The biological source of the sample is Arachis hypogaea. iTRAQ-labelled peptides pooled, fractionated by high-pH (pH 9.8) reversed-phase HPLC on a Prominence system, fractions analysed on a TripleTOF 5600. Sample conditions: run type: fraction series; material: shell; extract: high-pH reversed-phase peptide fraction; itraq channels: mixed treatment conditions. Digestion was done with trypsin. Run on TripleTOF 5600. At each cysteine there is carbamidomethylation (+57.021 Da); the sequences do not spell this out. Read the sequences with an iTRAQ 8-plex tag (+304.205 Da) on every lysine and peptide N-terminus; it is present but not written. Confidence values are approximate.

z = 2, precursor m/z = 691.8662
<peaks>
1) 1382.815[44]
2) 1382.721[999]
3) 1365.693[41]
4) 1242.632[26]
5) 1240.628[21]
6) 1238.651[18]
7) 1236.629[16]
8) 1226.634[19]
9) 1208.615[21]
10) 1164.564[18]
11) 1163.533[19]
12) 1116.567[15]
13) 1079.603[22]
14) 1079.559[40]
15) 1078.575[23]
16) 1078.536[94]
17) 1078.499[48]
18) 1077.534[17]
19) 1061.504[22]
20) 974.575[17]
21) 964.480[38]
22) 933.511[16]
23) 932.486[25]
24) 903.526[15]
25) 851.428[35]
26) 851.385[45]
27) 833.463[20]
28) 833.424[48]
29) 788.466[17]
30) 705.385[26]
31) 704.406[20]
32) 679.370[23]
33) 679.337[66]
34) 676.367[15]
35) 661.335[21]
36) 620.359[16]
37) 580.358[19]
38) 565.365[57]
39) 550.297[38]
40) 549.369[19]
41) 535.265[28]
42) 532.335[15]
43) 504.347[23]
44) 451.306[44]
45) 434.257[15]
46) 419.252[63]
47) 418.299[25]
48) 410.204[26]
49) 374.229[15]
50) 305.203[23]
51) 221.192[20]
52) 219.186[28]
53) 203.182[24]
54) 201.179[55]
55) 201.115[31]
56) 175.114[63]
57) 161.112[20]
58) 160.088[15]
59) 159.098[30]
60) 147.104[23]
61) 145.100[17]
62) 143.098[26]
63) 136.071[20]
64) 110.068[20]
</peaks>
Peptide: NLGDEVFER
ID confidence: 99%
Modifications: only the fixed ones | Chemical formula: C53[13C]7H95N16[15N]O20 | Cleavages seen: 7 of 8 | Order taken from the database: G3-D4
Labelled peaks: 419.252 b1 | 504.347 a2 | 532.335 b2 | 550.297 y4 | 661.335 y5-H2O | 679.337 y5 | 833.424 b5 | 851.385 y7 | 932.486 b6 | 1079.559 b7 | 1208.615 b8 | 1382.721 parent